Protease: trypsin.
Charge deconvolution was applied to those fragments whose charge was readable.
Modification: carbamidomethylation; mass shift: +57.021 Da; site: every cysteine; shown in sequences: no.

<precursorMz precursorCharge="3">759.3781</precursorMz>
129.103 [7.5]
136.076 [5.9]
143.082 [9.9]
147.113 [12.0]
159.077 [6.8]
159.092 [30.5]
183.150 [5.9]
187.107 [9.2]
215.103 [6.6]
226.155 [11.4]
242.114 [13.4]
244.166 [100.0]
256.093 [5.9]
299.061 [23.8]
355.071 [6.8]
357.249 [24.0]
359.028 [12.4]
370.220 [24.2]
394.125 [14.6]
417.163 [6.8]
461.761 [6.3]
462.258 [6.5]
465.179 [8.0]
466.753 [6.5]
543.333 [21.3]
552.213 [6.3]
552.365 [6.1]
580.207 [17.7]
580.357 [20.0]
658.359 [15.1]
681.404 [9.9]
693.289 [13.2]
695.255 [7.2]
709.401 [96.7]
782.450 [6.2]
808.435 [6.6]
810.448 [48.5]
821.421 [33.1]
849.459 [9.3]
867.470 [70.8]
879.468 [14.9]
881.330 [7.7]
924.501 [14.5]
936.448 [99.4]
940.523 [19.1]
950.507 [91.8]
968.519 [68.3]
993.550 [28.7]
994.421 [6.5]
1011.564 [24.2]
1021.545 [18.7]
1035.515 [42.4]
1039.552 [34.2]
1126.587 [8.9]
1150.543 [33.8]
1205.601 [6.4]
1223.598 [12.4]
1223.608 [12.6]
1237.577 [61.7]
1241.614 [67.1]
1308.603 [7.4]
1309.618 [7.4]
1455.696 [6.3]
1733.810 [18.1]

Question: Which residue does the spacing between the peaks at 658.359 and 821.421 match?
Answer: The residue mass of tyrosine (Y) is 163.063, which matches the gap of 163.062.

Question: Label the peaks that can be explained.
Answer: 129.103 y1-H2O+ | 136.076 imm. Y | 143.082 b2+ | 147.113 y1+ | 159.077 internal-TG | 159.092 imm. W | 187.107 internal-DV-CO | 215.103 internal-DV | 226.155 y2-H2O+ | 244.166 y2+ | 357.249 y3+ | 370.220 b4+ | 394.125 internal-DYD | 417.163 internal-SDVD | 465.179 internal-YDW | 543.333 y4+ | 552.365 a6+ | 580.207 internal-DYDW | 580.357 b6+ | 658.359 y5+ | 681.404 a7+ | 709.401 b7+ | 782.450 a8+ | 810.448 b8+ | 821.421 y6+ | 849.459 b9-H2O+ | 867.470 b9+ | 936.448 y7+ | 940.523 a10+ | 950.507 b10-H2O+ | 968.519 b10+ | 1011.564 a11+ | 1021.545 b11-H2O+ | 1035.515 y8+ | 1039.552 b11+ | 1126.587 b12+ | 1150.543 y9+ | 1223.598 b13-H2O+ | 1237.577 y10+ | 1241.614 b13+ | 1308.603 y11+ | 1455.696 b15+ | 1733.810 b17+

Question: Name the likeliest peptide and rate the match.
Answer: AAARPLETGTASDVDYDWLPK - high

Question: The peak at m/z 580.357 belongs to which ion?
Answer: Ion b6+ is the peak at m/z 580.357: the first 6 residues (AAARPL), charge 1+.

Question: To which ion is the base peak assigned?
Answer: m/z 244.166 is assigned as y2+, that is, the last 2 residues (PK), charge 1+.